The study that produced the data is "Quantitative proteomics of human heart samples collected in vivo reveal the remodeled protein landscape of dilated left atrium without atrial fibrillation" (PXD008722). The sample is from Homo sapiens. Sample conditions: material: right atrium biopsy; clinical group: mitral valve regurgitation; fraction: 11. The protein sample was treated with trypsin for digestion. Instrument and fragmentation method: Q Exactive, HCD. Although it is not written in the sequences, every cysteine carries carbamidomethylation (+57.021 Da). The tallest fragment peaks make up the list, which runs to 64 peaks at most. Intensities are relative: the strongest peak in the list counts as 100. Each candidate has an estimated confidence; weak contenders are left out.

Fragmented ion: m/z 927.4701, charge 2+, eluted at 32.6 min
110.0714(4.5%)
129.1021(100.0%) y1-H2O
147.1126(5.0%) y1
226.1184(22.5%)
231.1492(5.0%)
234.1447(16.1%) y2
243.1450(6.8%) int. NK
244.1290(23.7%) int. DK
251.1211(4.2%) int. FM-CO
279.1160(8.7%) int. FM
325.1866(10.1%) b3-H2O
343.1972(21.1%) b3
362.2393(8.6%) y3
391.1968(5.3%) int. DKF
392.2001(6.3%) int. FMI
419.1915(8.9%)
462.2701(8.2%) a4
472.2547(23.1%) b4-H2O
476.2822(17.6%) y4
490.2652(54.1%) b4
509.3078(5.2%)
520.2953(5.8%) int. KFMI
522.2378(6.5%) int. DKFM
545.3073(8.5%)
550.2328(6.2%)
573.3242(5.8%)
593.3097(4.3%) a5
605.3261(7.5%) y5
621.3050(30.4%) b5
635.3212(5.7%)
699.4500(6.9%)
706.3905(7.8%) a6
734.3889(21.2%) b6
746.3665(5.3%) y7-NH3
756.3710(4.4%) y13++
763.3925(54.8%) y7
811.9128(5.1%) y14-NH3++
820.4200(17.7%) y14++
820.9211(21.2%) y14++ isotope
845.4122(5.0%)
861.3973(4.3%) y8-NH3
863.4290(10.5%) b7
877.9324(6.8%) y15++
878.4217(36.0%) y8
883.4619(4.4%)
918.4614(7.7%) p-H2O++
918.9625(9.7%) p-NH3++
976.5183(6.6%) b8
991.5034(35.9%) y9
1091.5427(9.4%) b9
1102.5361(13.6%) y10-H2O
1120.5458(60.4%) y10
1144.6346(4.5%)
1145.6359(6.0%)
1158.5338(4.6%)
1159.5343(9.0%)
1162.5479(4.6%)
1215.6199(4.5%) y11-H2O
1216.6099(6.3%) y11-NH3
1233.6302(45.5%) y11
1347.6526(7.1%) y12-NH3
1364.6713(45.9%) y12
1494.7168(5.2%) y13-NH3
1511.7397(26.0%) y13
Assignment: VDKFMIELDGTENKSK
Match confidence: 99%
Chemical formula: C80H132N20O28S
Monoisotopic mass: 1852.9241 Da
Backbone bonds with an ion: 14 of 15
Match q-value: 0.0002
Protein: Beta-enolase (ENO3, P13929)
Location: 90-105
Taxon: Homo sapiens